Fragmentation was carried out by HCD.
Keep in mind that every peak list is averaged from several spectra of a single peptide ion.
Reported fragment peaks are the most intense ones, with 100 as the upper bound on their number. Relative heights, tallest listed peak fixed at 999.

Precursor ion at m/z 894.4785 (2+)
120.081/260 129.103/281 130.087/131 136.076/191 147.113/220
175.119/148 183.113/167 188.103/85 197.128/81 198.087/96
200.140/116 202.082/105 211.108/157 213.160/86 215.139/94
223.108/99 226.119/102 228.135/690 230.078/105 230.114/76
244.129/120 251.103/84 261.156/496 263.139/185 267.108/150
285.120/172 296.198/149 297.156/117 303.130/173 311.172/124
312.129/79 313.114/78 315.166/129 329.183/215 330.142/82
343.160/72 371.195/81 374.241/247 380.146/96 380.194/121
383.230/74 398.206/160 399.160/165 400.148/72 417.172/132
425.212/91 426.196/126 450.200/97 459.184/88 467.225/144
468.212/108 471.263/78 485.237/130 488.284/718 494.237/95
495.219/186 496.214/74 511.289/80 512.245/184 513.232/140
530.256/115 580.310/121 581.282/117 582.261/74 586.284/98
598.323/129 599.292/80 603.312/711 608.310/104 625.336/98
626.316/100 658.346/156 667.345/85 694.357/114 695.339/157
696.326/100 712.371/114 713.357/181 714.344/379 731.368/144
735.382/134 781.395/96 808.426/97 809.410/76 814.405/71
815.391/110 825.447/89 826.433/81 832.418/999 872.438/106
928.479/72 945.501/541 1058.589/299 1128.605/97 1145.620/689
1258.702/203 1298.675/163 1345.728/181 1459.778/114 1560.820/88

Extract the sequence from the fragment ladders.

Precursor (2+) at m/z 894.4785: neutral mass 1786.942 Da.

y ladder (C-terminus first), start = water + proton (19.018):
y1 147.113: +128.095 = K
y2 261.156: +114.043 = N
y3 374.241: +113.085 = L/I
y4 488.284: +114.043 = N
y5 603.312: +115.028 = a gap consistent with D
y6 731.368: +128.056 = Q
y7 832.418: +101.050 = T
y8 945.501: +113.083 = L/I
y9 1058.589: +113.088 = L/I
y10 1145.620: +87.031 = S
y11 1258.702: +113.082 = L/I
y12 1345.728: +87.026 = S
y13 1459.778: +114.050 = N
y14 1560.820: +101.042 = T
Subtract the last y ion from the whole peptide (MH+): 227.13 = a gap, perhaps A + R, or L/I + N, or Q + V

b series (read from the N-terminus; start 1.007, a proton):
b2 228.135: +227.128 = a gap, perhaps A + R, or L/I + N, or Q + V
b3 329.183: +101.048 = T
b5 530.256: +201.073 = a gap, perhaps N + S

That gives {227.128}TNSLSLLTQ{115.028}NLNK; these steps do not settle the rest. L stands for leucine or isoleucine, which have the same mass.

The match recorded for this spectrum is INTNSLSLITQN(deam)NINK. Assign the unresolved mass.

The gap of 227.128 is IN, calculated 227.127.
The gap of 115.028 is N(deam), calculated 115.027.
The peptide's calculated mass is 1786.942 Da.

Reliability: strong, 90%
Close rivals: INTNSLSLITQNN(deam)INK [very weak, 5%]
Matched peaks for the first candidate:
ion	m/z
y(7)	832.418
y(4)	488.284
y(5)	603.312
b(2)	228.135
y(10)	1145.620
y(8)	945.501
y(2)	261.156
y(6)-NH3	714.344
y(9)	1058.589
y(1)-H2O	129.103
y(3)	374.241
y(1)	147.113
b(3)	329.183
y(11)	1258.702
b(5)-H2O	512.245
y(12)	1345.728
internal-TNS	303.130
internal-TNS-H2O	285.120
b(2)-NH3	211.108
y(6)	731.368
b(5)-NH3	513.232
internal-NTNS	417.172
y(1)-NH3	130.087
internal-NSL	315.166
b(4)-NH3	426.196
b(3)-H2O	311.172
y(2)-NH3	244.129
internal-NSL-H2O	297.156
a(2)	200.140
b(5)	530.256
b(7)-H2O	712.371
y(13)	1459.778
y(7)-NH3	815.391
internal-N(deam)N	230.078
internal-NS	202.082
b(6)-NH3	626.316
y(5)-NH3	586.284
b(6)-H2O	625.336
internal-IT	215.139
b(4)-H2O	425.212
b(8)-H2O	825.447
y(14)	1560.820
internal-TQN(deam)N	459.184
internal-NTN	330.142
b(8)-NH3	826.433
internal-IT-H2O	197.128
internal-NTN-H2O	312.129
internal-TQ	230.114
internal-N(deam)NI	343.160
y(8)-NH3	928.479
y(7)-H2O	814.405